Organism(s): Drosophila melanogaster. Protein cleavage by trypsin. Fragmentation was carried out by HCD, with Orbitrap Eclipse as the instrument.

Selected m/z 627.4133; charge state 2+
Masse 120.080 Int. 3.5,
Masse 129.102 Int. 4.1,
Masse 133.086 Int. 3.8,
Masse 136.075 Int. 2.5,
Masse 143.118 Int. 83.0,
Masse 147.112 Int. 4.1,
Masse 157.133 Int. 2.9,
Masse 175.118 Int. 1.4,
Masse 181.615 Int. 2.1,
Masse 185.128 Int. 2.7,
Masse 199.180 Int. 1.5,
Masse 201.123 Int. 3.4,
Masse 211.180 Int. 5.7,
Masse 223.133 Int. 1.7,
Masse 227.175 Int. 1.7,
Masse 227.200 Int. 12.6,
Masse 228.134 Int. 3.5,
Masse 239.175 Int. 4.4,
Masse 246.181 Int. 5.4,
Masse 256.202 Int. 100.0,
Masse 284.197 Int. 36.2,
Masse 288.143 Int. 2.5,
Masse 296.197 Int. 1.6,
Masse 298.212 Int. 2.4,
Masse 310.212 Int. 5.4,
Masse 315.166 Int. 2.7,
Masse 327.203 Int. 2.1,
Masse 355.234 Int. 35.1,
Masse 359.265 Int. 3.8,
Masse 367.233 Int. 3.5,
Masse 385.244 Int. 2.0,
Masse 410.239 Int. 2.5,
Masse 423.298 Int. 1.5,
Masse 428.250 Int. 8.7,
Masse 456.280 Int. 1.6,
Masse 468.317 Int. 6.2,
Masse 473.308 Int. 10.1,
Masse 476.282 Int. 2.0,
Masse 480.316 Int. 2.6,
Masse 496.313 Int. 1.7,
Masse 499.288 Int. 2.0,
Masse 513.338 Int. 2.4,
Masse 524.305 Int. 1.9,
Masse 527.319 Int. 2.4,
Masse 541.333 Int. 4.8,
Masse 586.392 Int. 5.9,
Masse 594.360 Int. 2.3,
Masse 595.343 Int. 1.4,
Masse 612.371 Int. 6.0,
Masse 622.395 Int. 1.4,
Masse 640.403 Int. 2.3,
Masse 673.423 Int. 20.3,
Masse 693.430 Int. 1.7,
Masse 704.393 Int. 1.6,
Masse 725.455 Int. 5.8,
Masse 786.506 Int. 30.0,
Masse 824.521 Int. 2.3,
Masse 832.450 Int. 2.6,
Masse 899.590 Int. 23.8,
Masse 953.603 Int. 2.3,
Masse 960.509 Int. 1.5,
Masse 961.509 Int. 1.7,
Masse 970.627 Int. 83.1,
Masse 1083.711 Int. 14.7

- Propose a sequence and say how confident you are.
  [Carbamidomethyl]-LLAILSLNIVK
Reliability: 0.85

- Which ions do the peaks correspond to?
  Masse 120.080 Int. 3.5 [none],
Masse 129.102 Int. 4.1 [y1-18],
Masse 133.086 Int. 3.8 [none],
Masse 136.075 Int. 2.5 [none],
Masse 143.118 Int. 83.0 [a1],
Masse 147.112 Int. 4.1 [y1],
Masse 157.133 Int. 2.9 [internal-LA-28],
Masse 175.118 Int. 1.4 [none],
Masse 181.615 Int. 2.1 [none],
Masse 185.128 Int. 2.7 [internal-LA],
Masse 199.180 Int. 1.5 [internal-IL-28],
Masse 201.123 Int. 3.4 [internal-LS],
Masse 211.180 Int. 5.7 [none],
Masse 223.133 Int. 1.7 [none],
Masse 227.175 Int. 1.7 [internal-IL],
Masse 227.200 Int. 12.6 [none],
Masse 228.134 Int. 3.5 [internal-LN],
Masse 239.175 Int. 4.4 [none],
Masse 246.181 Int. 5.4 [y2],
Masse 256.202 Int. 100.0 [a2],
Masse 284.197 Int. 36.2 [b2],
Masse 288.143 Int. 2.5 [none],
Masse 296.197 Int. 1.6 [none],
Masse 298.212 Int. 2.4 [internal-LAI],
Masse 310.212 Int. 5.4 [none],
Masse 315.166 Int. 2.7 [internal-SLN],
Masse 327.203 Int. 2.1 [internal-NIV],
Masse 355.234 Int. 35.1 [b3],
Masse 359.265 Int. 3.8 [y3],
Masse 367.233 Int. 3.5 [none],
Masse 385.244 Int. 2.0 [y7-17^2+],
Masse 410.239 Int. 2.5 [none],
Masse 423.298 Int. 1.5 [none],
Masse 428.250 Int. 8.7 [internal-LSLN],
Masse 456.280 Int. 1.6 [y4-17],
Masse 468.317 Int. 6.2 [b4],
Masse 473.308 Int. 10.1 [y4],
Masse 476.282 Int. 2.0 [none],
Masse 480.316 Int. 2.6 [none],
Masse 496.313 Int. 1.7 [none],
Masse 499.288 Int. 2.0 [none],
Masse 513.338 Int. 2.4 [none],
Masse 524.305 Int. 1.9 [none],
Masse 527.319 Int. 2.4 [none],
Masse 541.333 Int. 4.8 [none],
Masse 586.392 Int. 5.9 [y5],
Masse 594.360 Int. 2.3 [none],
Masse 595.343 Int. 1.4 [none],
Masse 612.371 Int. 6.0 [none],
Masse 622.395 Int. 1.4 [none],
Masse 640.403 Int. 2.3 [none],
Masse 673.423 Int. 20.3 [y6],
Masse 693.430 Int. 1.7 [none],
Masse 704.393 Int. 1.6 [none],
Masse 725.455 Int. 5.8 [none],
Masse 786.506 Int. 30.0 [y7],
Masse 824.521 Int. 2.3 [none],
Masse 832.450 Int. 2.6 [none],
Masse 899.590 Int. 23.8 [y8],
Masse 953.603 Int. 2.3 [y9-17],
Masse 960.509 Int. 1.5 [none],
Masse 961.509 Int. 1.7 [none],
Masse 970.627 Int. 83.1 [y9],
Masse 1083.711 Int. 14.7 [y10]

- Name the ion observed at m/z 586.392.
  The ion y5 accounts for m/z 586.392: the last 5 residues (LNIVK), charge 1+.

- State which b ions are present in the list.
  b2, b3 and b4.

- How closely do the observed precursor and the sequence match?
  Calculated m/z 627.4132 implies an error of +0.1 ppm.